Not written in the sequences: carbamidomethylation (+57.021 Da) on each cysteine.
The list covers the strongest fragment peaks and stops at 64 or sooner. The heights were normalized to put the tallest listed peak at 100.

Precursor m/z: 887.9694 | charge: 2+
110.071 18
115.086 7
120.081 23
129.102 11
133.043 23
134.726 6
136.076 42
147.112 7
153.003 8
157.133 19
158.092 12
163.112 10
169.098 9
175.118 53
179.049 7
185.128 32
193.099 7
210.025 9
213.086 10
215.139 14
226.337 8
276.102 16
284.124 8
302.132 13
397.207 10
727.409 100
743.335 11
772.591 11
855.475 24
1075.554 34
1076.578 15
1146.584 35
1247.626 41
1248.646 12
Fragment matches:
175.12	y1 +R
727.41	y7
855.48	y8 +Q
1075.55	y10 +GY
1146.58	y11 +A
1247.63	y12 +T
185.13	b2 +LA
158.09	y1-NH3
397.21	b4-H2O
157.13	a2
215.14	internal TL
284.12	internal AET-H2O
302.13	internal AET
136.08	imm(Y)
Proposed peptide: LAETLTAGYQPPTASVR
Est. probability: 90%
PTMs: none | Precursor mass error: -1.1 ppm | Explained intensity: 66% | Observed mass: 1773.924 Da

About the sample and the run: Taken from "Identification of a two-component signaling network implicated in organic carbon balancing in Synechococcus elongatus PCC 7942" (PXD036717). The sample comes from Synechococcus elongatus PCC 7942 = FACHB-805. The sample: strain: PCC 7942; material: cells; genotype: sucrose export strain (CscB-SPS); extract: streptavidin-enriched biotinylated proteins; comparison: RpaA-APEX2 bait versus parent strain without fusion. Cleavage enzyme: trypsin. What were the spectra measured on? Q Exactive. The peak lists were processed by MaxQuant, which moves fragments of known charge to their 1+ m/z.